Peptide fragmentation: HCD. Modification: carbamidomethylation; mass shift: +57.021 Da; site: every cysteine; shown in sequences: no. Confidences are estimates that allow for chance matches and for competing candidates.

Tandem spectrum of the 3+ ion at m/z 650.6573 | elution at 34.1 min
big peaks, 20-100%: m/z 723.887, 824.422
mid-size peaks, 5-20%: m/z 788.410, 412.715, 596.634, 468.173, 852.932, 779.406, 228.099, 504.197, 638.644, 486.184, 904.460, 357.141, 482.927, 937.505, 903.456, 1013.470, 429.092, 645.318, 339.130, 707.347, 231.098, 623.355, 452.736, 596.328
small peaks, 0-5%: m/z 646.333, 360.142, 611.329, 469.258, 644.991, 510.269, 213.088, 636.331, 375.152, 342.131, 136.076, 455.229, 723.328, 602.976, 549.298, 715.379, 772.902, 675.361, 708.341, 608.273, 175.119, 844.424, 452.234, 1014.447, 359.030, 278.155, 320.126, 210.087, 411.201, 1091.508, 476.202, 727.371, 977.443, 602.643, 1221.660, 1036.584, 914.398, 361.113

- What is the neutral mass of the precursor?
  Neutral mass: 1948.950 Da; formula: (m/z − 1.00728) × 3.

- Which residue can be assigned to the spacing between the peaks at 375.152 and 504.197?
  A difference of 129.045 is observed; it matches glutamate (E), residue mass 129.043.

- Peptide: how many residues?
  18 amino acid residues.

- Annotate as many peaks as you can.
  {"175.12": "y(1) +R", "596.33": "y(5)", "727.37": "y(6) +M", "824.42": "y(7) +P", "412.72": "y(7)(2+)", "937.51": "y(8) +L", "469.26": "y(8)(2+)", "1036.58": "y(9) +V", "1221.66": "y(11) +GQ", "611.33": "y(11)(2+)", "675.36": "y(12)(2+) +Q", "723.89": "y(13)(2+) +P", "788.41": "y(14)(2+) +E", "852.93": "y(15)(2+) +E", "903.46": "y(16)(2+) +T", "602.64": "y(16)(3+)", "375.15": "b(4)", "504.20": "b(5) +E", "914.40": "b(9)", "715.38": "y(13)-17(2+)", "779.41": "y(14)-18(2+)", "844.42": "y(15)-17(2+)", "228.10": "b(3)-18", "357.14": "b(4)-18", "486.18": "b(5)-18", "476.20": "a(5)", "213.09": "internal TE-18", "231.10": "internal TE", "342.13": "internal TEE-18", "360.14": "internal TEE", "411.20": "internal PQGQ", "510.27": "internal PQGQV", "623.36": "internal PQGQVL", "602.98": "y(16)(3+)+i"}

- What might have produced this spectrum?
  * GSTEEPQGQVLPMGVQHR | 99%